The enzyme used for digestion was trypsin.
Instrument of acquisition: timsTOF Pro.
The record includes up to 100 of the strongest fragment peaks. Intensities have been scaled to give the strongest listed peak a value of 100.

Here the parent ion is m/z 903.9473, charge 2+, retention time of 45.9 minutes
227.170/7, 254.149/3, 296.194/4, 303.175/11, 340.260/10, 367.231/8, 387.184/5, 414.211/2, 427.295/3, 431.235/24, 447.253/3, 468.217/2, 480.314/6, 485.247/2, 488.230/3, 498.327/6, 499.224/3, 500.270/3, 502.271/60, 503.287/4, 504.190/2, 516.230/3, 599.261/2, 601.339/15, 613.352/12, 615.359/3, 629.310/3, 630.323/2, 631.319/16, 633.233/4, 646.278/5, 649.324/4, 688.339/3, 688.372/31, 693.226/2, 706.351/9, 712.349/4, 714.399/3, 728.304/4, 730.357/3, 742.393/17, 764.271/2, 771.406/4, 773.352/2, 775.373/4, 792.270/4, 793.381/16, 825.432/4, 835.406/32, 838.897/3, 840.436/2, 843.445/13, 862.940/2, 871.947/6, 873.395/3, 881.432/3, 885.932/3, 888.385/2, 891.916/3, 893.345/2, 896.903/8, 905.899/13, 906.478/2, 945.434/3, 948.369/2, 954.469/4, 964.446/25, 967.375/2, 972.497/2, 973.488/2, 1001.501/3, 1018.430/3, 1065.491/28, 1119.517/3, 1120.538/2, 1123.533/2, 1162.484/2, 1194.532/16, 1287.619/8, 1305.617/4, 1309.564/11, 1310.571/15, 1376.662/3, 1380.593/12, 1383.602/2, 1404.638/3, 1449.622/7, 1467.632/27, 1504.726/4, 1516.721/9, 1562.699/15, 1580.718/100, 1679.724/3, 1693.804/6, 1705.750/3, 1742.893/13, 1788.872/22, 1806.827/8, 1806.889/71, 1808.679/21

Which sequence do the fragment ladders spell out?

Precursor m/z 903.9473, charge 2+, neutral mass 1805.880 Da.

y series from the C-terminal end, starting value H2O + H+ (19.018):
y2 303.175: +284.157 = a mass that would fit Q + R
y3 431.235: +128.060 = Q
y4 502.271: +71.036 = A
y5 601.339: +99.068 = V
y6 688.372: +87.033 = S
y7 835.406: +147.034 = M(+15.99)
y8 964.446: +129.040 = E
y9 1065.491: +101.045 = T
y10 1194.532: +129.041 = E
y11 1309.564: +115.032 = D
y12 1380.593: +71.029 = A
y13 1467.632: +87.039 = S
y14 1580.718: +113.086 = L/I
y15 1693.804: +113.086 = L/I
From the final y ion to the full peptide (MH+): 113.08 = L/I

b series, read from the N-terminus, starting from a proton (1.007):
b 340.260: +339.253 = a gap that this step does not resolve
b 427.295: +87.035 = S
b 498.327: +71.032 = A
b 613.352: +115.025 = D
b 742.393: +129.041 = E
b 843.445: +101.052 = T
b 972.497: +129.052 = E
b 1119.517: +147.020 = M(+15.99)
b 1305.617: +186.100 = a mass that would fit S + V
b 1376.662: +71.045 = A
b 1504.726: +128.064 = Q
From the end of the b ladder to the whole peptide (MH+, less water): 284.15 = a mass that would fit Q + R

So far the sequence reads LLLSADETEM[Oxidation]SVAQ<284.157>, with masses in place of the unread parts. Each L may be isoleucine.

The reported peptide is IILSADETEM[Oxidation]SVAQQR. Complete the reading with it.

284.157 = QR (calculated 284.160)
Peptide mass: 1805.883 Da (calculated).

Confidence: 0.99
Annotation: 1580.718 = y14; 1806.889 = p; 502.271 = y4; 835.406 = y7; 688.372 = y6; 1065.491 = y9; 1467.632 = y13; 964.446 = y8; 431.235 = y3; 742.393 = b7; 1194.532 = y10; 1310.571 = y11 isotope; 1562.699 = y14-H2O; 601.339 = y5; 843.445 = b8; 1380.593 = y12; 613.352 = b6; 1309.564 = y11; 303.175 = y2; 340.260 = b3; 1516.721 = y14-CH4SO; 1287.619 = b12-H2O; 1449.622 = y13-H2O; 1693.804 = y15; 498.327 = b5; 871.947 = p-CH4SO 2+; 480.314 = b5-H2O; 387.184 = int. LSAD; 646.278 = y11-H2O 2+; 825.432 = b8-H2O; 771.406 = y7-CH4SO; 1504.726 = b14; 954.469 = b9-H2O; 1305.617 = b12; 1001.501 = y9-CH4SO; 1376.662 = b13; 427.295 = b4; 714.399 = a7; 838.897 = y15-NH3 2+; 1119.517 = b10; 972.497 = b9; 485.247 = y4-NH3; 414.211 = y3-NH3